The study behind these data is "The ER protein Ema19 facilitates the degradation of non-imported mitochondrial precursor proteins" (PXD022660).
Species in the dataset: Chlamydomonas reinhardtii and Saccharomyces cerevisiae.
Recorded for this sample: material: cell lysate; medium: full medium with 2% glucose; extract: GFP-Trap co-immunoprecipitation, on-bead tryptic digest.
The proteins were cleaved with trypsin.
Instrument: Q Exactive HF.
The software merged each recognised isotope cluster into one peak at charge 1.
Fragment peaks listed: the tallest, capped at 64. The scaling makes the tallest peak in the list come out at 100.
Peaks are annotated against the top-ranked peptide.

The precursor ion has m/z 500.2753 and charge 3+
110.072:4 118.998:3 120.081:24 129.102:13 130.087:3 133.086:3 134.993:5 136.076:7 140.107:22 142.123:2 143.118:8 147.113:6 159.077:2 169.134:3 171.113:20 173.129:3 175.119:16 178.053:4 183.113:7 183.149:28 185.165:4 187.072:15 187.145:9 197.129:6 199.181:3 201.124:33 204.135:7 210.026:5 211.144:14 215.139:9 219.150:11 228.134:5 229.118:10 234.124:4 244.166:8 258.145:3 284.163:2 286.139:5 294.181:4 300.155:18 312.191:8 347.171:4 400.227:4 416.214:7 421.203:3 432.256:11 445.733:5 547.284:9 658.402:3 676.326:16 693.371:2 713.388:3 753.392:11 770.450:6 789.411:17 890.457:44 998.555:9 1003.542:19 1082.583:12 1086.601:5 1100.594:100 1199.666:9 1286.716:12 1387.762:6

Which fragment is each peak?
175.119: y1 +R, 432.256: y3 +KE, 547.284: y4 +D, 676.326: y5 +E, 789.411: y6 +L, 890.457: y7 +T, 445.733: y7^2+, 1003.542: y8 +L, 1100.594: y9 +P, 1199.666: y10 +V, 693.371: y12^2+ +GE, 171.113: b2 +LG, 300.155: b3 +E, 1082.583: y9-18, 143.118: a2, 159.077: internal GE-28, 169.134: internal VP-28, 183.149: internal PL-28, 187.072: internal GE, 187.145: internal LT-28, 197.129: internal VP, 201.124: internal EV-28, 211.144: internal PL, 215.139: internal LT, 229.118: internal EV, 258.145: internal KE, 286.139: internal GEV, 294.181: internal PLT-18, 312.191: internal PLT

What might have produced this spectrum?
LGEVPLTLEDKER - secure, 99%

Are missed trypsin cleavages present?
Cleavage was missed after K11, for a total of 1.

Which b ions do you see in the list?
b2 and b3.